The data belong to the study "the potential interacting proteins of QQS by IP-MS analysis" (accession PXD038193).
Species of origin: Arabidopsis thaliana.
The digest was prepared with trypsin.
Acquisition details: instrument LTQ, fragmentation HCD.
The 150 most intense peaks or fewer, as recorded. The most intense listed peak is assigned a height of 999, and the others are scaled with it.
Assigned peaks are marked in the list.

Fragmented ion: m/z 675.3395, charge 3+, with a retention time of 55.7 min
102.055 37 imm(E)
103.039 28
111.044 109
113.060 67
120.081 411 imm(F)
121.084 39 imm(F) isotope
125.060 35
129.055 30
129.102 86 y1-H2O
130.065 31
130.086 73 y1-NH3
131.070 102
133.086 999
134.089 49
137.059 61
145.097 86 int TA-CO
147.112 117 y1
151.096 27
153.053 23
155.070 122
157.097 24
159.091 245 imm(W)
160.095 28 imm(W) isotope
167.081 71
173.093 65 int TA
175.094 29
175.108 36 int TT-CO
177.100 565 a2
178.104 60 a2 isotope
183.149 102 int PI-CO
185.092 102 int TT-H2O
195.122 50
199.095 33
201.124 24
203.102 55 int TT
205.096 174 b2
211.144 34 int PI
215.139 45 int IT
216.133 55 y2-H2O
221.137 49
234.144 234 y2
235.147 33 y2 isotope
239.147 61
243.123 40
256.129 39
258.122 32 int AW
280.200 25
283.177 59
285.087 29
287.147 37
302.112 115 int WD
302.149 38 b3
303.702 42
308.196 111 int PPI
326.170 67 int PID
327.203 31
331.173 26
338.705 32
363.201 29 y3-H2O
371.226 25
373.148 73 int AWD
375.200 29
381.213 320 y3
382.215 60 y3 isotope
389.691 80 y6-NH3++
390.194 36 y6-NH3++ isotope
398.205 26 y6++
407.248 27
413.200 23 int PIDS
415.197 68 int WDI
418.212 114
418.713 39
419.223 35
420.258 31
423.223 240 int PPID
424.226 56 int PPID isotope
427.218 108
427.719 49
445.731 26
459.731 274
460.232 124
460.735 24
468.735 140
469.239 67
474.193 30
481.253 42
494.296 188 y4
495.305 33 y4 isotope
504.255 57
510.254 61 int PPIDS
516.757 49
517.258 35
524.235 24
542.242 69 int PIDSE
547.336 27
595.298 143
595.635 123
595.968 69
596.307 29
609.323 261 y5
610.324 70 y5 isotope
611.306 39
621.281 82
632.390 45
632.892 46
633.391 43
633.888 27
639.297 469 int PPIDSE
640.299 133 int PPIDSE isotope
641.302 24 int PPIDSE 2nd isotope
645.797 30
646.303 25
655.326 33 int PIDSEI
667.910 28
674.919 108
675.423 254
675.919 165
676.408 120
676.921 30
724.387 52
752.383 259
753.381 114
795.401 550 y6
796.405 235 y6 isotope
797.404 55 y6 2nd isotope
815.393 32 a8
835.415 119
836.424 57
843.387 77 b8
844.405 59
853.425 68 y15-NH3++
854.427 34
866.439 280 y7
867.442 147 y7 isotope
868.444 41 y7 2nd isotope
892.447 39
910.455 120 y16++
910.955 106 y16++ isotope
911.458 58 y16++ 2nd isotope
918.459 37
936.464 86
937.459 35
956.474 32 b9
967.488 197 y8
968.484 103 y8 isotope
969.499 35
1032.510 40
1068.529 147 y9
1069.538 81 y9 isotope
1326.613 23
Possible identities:
#1 GFPPIDSEITTAWDIFSK: 99%
Modifications: none; Calculated mass: 2022.9939 Da; Precursor mass error: +1.4 ppm; Explained intensity: 56%; Measured neutral mass: 2022.997 Da; Residues whose order the peaks leave open: G1-F2, P4-E8